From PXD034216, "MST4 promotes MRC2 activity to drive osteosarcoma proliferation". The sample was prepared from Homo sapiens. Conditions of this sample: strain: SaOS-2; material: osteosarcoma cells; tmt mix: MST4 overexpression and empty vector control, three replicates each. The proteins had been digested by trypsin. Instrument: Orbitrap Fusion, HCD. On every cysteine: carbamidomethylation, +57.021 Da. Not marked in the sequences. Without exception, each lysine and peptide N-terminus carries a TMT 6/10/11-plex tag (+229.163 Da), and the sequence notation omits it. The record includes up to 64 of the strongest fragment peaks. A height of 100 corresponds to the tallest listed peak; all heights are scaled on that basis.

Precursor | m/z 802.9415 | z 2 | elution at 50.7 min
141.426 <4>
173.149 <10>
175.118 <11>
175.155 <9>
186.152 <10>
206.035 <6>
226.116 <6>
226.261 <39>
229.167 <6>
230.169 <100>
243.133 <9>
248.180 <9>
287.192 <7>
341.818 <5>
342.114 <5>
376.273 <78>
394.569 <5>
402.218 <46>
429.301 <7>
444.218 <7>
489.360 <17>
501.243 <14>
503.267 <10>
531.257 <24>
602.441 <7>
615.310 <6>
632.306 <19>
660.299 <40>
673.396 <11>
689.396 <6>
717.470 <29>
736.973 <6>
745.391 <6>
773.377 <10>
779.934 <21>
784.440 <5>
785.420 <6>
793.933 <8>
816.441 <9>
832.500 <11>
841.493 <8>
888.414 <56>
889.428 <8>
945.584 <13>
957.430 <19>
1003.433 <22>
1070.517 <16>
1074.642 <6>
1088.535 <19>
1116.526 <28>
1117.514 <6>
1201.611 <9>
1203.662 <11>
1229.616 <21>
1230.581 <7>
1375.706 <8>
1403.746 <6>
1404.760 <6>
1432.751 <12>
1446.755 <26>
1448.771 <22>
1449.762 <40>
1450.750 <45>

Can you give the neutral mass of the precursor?
Take the m/z, subtract 1.00728, multiply what remains by 2, and you get 1603.868 Da.

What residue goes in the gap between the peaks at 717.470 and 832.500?
Observed difference: 115.030. Matching residue: aspartate (D). Residue mass: 115.027.

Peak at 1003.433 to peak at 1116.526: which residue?
Taking the difference yields 113.093, in agreement with leucine or isoleucine (L/I), residue mass 113.084.

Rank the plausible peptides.
GDEELDS(fo)LIK
Est. probability: 0.90
Lower-ranked matches: nothing close

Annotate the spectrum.
  230.169 tag ion
  376.273 y1+
  888.414 b6+
  402.218 b2+
  660.299 b4+
  717.470 y4+
  1116.526 b8+
  531.257 b3+
  1003.433 b7+
  1229.616 b9+
  1088.535 a8+
  632.306 a4+
  489.360 y2+
  945.584 y6+
  1203.662 y8+
  832.500 y5+
  773.377 b5+
  503.267 a3+
  243.133 internal EL
  1201.611 a9+
  793.933 parent-H2O++
  287.192 b1+
  602.441 y3+
  1074.642 y7+
  745.391 a5+

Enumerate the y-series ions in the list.
y1, y2, y3, y4, y5, y6, y7 and y8.

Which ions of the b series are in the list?
b1, b2, b3, b4, b5, b6, b7, b8 and b9.